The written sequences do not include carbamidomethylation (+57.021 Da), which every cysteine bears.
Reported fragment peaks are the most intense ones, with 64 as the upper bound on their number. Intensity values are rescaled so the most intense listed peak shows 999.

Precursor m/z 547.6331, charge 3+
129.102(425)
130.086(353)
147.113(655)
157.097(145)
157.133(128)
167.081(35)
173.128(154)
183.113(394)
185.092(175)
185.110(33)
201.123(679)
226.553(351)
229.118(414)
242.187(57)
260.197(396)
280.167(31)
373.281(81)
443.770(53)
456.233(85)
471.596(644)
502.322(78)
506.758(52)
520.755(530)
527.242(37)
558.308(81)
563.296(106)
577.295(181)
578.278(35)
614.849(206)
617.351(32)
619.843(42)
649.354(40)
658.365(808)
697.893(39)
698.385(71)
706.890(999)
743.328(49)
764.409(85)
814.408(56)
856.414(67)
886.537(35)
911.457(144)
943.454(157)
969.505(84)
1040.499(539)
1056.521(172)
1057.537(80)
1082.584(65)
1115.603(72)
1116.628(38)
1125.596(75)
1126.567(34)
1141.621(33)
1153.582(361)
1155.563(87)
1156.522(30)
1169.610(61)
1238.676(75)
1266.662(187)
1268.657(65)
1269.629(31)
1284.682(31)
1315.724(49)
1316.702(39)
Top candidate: LDPSINDRLDEILK (0.99)
Modifications: none
Chemical formula: C71H121N19O25
Calculated mass: 1639.8781 Da
Neutral mass: 1639.877 Da
Stretches of unproven order: N6-D7
Annotation: 147.113 y1+, 260.197 y2+, 373.281 y3+, 502.322 y4+, 617.351 y5+, 886.537 y7+, 443.770 y7++, 1115.603 y9+, 558.308 y9++, 614.849 y10++, 1315.724 y11+, 658.365 y11++, 706.890 y12++, 471.596 y12+++, 764.409 y13++, 229.118 b2+, 911.457 b8+, 456.233 b8++, 129.102 y1-H2O+, 130.086 y1-NH3+, 242.187 y2-H2O+, 649.354 y11-H2O++, 201.123 a2+, 157.097 internal PS-CO, 167.081 internal PS-H2O, 185.092 internal PS

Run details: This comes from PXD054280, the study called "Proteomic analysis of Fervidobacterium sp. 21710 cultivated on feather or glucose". Proteins extracted by bead-beating, short SDS-PAGE migration, single band excised, cysteines alkylated, trypsin digestion; peptides analysed on Orbitrap Exploris 480 in data-dependent mode; spectral counting. Sample conditions: organism: Fervidobacterium sp; strain: DSM 21710; genome: CP126500. Peptides were produced with trypsin as the protease. Tandem mass spectra were obtained on Orbitrap Exploris 480.